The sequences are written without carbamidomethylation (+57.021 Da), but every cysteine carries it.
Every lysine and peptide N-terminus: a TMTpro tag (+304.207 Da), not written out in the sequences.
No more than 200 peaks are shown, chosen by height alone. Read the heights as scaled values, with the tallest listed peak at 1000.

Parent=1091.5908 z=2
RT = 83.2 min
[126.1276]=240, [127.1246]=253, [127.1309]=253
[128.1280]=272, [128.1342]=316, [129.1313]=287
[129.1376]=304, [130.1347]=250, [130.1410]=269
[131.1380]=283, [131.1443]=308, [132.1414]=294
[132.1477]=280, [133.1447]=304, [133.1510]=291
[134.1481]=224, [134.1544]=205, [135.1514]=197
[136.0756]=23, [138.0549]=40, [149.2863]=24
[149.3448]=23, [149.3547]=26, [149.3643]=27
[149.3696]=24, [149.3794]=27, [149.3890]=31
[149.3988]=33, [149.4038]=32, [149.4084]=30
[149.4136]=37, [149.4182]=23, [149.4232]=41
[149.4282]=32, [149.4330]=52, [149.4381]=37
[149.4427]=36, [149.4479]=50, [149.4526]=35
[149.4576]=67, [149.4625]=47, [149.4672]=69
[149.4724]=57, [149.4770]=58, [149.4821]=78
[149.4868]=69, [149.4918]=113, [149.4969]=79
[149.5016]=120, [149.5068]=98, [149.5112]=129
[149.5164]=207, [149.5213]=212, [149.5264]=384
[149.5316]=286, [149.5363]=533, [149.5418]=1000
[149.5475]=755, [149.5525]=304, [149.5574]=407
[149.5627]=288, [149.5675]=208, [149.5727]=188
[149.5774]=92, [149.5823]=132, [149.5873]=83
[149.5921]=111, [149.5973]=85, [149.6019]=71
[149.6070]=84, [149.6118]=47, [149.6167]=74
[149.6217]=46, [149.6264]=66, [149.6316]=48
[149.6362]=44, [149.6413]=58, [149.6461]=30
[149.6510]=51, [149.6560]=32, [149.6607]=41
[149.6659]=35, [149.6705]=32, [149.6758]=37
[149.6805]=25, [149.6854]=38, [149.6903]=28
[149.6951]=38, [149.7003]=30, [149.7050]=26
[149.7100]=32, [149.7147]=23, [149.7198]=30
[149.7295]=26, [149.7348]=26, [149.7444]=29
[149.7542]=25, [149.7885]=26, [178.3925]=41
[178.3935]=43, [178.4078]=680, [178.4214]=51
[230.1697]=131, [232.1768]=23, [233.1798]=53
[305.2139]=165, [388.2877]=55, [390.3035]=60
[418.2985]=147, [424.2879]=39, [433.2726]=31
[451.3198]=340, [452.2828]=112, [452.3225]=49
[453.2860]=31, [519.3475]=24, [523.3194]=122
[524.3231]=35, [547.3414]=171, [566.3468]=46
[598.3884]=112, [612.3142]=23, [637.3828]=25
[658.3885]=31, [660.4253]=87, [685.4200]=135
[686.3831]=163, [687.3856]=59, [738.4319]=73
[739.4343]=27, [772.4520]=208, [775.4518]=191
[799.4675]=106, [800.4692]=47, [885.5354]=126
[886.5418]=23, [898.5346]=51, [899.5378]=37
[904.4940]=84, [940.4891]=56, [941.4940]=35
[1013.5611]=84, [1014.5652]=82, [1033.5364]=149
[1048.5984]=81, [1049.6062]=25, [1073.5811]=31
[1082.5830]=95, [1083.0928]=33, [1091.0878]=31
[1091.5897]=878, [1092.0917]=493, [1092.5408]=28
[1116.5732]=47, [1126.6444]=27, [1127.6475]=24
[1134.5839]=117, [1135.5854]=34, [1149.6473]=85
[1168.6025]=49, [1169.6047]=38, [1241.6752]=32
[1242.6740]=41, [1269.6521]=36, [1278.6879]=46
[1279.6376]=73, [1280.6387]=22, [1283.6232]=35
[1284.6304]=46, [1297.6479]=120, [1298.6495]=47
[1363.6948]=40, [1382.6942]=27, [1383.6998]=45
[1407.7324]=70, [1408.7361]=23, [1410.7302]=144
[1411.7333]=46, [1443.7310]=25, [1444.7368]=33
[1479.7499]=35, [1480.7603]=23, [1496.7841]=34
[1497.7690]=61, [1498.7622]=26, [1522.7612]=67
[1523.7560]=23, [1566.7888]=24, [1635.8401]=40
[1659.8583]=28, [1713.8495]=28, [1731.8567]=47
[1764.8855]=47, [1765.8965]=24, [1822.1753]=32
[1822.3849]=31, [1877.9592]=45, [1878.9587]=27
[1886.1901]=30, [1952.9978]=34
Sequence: LEIDEETYLSSFK [very high, 99%]
PTMs: only the fixed ones; Monoisotopic mass: 2181.1702 Da; Precursor mass error: -1.4 ppm; Matched intensity: 47%; Organism: Homo sapiens; Order not fixed by the main ion series: none
Labelled peaks: 126.1276: tag reporter | 127.1246: tag reporter | 127.1309: tag reporter | 128.1280: tag reporter | 128.1342: tag reporter | 129.1313: tag reporter | 129.1376: tag reporter | 130.1347: tag reporter | 130.1410: tag reporter | 131.1380: tag reporter | 131.1443: tag reporter | 132.1414: tag reporter | 132.1477: tag reporter | 133.1447: tag reporter | 133.1510: tag reporter | 134.1481: tag reporter | 134.1544: tag reporter | 135.1514: tag reporter | 136.0756: imm. Y | 305.2139: tag ion | 390.3035: a1 | 418.2985: b1 | 451.3198: y1 | 452.3225: y1 iso1 | 519.3475: a2 | 547.3414: b2 | 598.3884: y2 | 660.4253: b3 | 685.4200: y3 | 772.4520: y4 | 775.4518: b4 | 885.5354: y5 | 886.5418: y5 iso1 | 904.4940: b5 | 1033.5364: b6 | 1048.5984: y6 | 1049.6062: y6 iso1 | 1082.5830: precursor-18^2+ | 1083.0928: precursor-18^2+ iso1 | 1091.5897: precursor^2+ | 1092.0917: precursor^2+ iso1 | 1116.5732: b7-18 | 1134.5839: b7 | 1135.5854: b7 iso1 | 1149.6473: y7 | 1269.6521: a8 | 1278.6879: y8 | 1279.6376: b8-18 | 1280.6387: b8-18 iso1 | 1297.6479: b8 | 1298.6495: b8 iso1 | 1407.7324: y9 | 1408.7361: y9 iso1 | 1410.7302: b9 | 1411.7333: b9 iso1 | 1479.7499: b10-18 | 1480.7603: b10-18 iso1 | 1497.7690: b10 | 1498.7622: b10 iso1 | 1522.7612: y10 | 1523.7560: y10 iso1 | 1566.7888: b11-18 | 1635.8401: y11 | 1713.8495: b12-18 | 1731.8567: b12 | 1764.8855: y12 | 1765.8965: y12 iso1

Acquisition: The biological material was derived from Homo sapiens. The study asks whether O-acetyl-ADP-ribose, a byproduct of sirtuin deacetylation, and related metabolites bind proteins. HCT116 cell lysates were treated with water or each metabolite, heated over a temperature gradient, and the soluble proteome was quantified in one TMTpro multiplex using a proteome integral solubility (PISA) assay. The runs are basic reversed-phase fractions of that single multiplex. Conditions of this sample: strain: HCT116; material: cell lysate; extract: soluble fraction after 48-58 °C heat gradient; multiplexed treatments: water control, O-acetyl-ADP-ribose, ADP-ribose, nicotinamide, NAD, AMP (1 mM each). Digestion of the proteins employed trypsin. The instrument in this experiment was Orbitrap Fusion Lumos; ions were fragmented by HCD.